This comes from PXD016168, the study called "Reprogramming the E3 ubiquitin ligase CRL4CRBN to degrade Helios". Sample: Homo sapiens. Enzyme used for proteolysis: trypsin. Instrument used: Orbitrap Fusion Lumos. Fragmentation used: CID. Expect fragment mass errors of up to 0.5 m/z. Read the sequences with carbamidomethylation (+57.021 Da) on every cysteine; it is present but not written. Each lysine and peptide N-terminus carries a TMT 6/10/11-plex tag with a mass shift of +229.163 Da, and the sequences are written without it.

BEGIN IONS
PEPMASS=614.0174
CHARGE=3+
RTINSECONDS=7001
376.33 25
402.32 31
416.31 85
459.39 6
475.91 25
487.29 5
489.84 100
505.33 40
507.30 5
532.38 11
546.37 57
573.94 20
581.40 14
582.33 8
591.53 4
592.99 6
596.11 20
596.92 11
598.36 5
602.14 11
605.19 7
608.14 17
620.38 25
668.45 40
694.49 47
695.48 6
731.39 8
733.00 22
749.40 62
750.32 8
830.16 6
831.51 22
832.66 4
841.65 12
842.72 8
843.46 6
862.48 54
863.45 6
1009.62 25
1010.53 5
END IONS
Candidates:
1. HTLLHFLEDEK (prob. 99%)
Elemental formula: C79[13C]8H136N18[15N]2O23
Theoretical neutral mass: 1839.0296 Da
Precursor error: +0.4 ppm
Matched intensity: 81%
Bond coverage: 8 of 10
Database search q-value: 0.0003
Protein's organism: Homo sapiens
Residues whose order the peaks leave open: H1-L3
Fragment matches: y1 376.33, b5(2+) 416.31, y2-H2O 487.29, b6(2+) 489.84, y2 505.33, b7(2+) 546.37, y7(2+) 573.94, b3 581.40, b8-H2O(2+) 602.14, prec-H2O(3+) 608.14, y3 620.38, b9(2+) 668.45, b4 694.49, b4 13C 695.48, y4-H2O 731.39, b10(2+) 733.00, y4 749.40, y4 13C 750.32, b5 831.51, b5 13C 832.66, y5 862.48, y5 13C 863.45, y6 1009.62, y6 13C 1010.53